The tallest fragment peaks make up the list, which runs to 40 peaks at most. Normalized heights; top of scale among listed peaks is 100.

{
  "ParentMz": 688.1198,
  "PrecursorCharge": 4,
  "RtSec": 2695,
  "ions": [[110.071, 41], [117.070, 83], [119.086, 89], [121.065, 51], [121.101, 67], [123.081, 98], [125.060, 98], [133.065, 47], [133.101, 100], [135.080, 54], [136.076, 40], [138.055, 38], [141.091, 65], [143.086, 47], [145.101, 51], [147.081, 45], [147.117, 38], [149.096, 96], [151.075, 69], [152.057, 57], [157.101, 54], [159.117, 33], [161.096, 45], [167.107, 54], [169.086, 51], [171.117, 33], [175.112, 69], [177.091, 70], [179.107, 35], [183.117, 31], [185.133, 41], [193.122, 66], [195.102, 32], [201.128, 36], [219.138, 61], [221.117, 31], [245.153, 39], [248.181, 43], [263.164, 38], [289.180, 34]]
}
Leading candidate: [TMT6plex]-RQAHLC[Carbamidomethyl]VLASNC[Carbamidomethyl]DEPMYVK[TMT6plex]
Confidence in the match: about even
Measured neutral mass: 2748.450 Da
Interpreted peaks:
  110.071 imm. H
  136.076 imm. Y

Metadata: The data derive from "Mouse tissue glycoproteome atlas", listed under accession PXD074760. Sample: Mus musculus. Experimental condition: strain: C57BL/6N; material: small intestine; extract: glycopeptide enriched (ZIC-HILIC); sex: 5 male and 5 female mice plus pooled reference in one TMT set. Digestion protease: trypsin. Instrument and fragmentation method: Orbitrap Exploris 240, HCD.